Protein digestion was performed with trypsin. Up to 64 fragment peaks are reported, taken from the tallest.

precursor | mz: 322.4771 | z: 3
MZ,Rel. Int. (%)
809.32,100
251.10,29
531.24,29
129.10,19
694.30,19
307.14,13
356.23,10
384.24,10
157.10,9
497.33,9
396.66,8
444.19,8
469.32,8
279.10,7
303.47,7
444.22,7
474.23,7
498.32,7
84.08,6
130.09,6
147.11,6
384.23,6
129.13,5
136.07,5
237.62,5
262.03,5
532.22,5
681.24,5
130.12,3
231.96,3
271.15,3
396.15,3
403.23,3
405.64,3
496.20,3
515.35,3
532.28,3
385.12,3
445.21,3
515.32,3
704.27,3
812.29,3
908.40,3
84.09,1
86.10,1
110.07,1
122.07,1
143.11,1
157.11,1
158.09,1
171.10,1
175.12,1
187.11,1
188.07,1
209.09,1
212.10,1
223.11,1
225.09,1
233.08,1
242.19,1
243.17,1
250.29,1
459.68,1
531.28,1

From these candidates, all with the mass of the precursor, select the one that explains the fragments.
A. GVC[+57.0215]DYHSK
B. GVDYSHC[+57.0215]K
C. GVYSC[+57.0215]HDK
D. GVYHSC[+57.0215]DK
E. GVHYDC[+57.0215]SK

Candidate B: GVDYSHC[+57.0215]K. How many b and y ions does each candidate match? 4 for A, 8 for B, 5 for C, 5 for D and 4 for E.

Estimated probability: 99%
Fragment matches: 809.32 is y_6; 251.10 is int. YS; 531.24 is y_4; 129.10 is a_2; 694.30 is y_5; 307.14 is y_2; 157.10 is b_2; 396.66 is y_6-NH3^2; 444.19 is y_3; 279.10 is int. DY; 303.47 is y_7^3; 84.08 is immonium K-NH3; 130.09 is y_1-NH3; 147.11 is y_1; 396.15 is y_6-H2O^2; 445.21 is y_3 isotope; 908.40 is y_7; 223.11 is int. YS-CO